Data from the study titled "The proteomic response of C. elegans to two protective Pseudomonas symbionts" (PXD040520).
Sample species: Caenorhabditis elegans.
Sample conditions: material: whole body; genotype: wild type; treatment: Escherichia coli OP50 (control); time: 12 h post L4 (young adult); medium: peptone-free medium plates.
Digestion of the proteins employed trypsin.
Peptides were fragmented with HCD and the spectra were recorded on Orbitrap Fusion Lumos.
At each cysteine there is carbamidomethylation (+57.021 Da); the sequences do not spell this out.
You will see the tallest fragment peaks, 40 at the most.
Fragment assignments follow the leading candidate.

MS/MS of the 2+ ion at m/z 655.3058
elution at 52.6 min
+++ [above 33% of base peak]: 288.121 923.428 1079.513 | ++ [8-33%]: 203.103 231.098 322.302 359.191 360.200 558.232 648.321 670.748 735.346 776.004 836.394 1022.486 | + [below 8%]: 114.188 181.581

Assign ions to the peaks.
203.10 a2+, 231.10 b2+, 288.12 b3+, 648.32 y5+, 735.35 y6+, 836.39 y7+, 923.43 y8+, 1022.49 y9+, 1079.51 y10+

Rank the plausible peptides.
TEGVSTSDVVCR
Confidence in the match: 0.99

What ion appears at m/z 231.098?
The signal at m/z 231.098 corresponds to b2+, namely the first 2 residues (TE), charge 1+.